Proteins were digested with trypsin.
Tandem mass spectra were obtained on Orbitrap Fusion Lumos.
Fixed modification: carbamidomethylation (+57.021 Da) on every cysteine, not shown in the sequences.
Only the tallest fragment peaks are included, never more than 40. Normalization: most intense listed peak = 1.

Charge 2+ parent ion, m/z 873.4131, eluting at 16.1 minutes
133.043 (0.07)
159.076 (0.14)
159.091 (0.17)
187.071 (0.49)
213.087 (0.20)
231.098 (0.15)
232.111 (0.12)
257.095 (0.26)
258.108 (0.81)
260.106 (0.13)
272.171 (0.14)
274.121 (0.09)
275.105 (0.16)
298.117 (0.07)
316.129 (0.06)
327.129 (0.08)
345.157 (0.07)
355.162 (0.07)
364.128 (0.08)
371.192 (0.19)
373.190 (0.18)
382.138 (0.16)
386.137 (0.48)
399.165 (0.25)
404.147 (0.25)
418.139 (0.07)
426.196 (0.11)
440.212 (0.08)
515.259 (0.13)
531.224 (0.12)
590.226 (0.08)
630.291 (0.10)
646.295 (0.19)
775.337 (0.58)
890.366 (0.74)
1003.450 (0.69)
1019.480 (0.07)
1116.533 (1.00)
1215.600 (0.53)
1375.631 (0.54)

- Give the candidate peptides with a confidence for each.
  DAALCVLIDEMNERP, firm

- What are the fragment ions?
  y(2) +RP (272.171); y(4) +NE (515.259); y(5) +M (646.295); y(6) +E (775.337); y(7) +D (890.366); y(8) +I (1003.450); y(9) +L (1116.533); y(10) +V (1215.600); y(11) +C (1375.631); b(2) +DA (187.071); b(3) +A (258.108); b(4) +L (371.192); b(5) +C (531.224); b(6) +V (630.291); a(2) (159.076); int(CV-CO) (232.111); int(CV) (260.106); int(LC) (274.121); int(ALC) (345.157); int(LCV) (373.190); imm(C(cam)) (133.043)

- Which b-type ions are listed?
  b2, b3, b4, b5 and b6.

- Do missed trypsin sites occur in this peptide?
  No, none.

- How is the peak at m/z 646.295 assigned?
  Identity of m/z 646.295: y(5) - the last 5 residues (MNERP), charge 1+.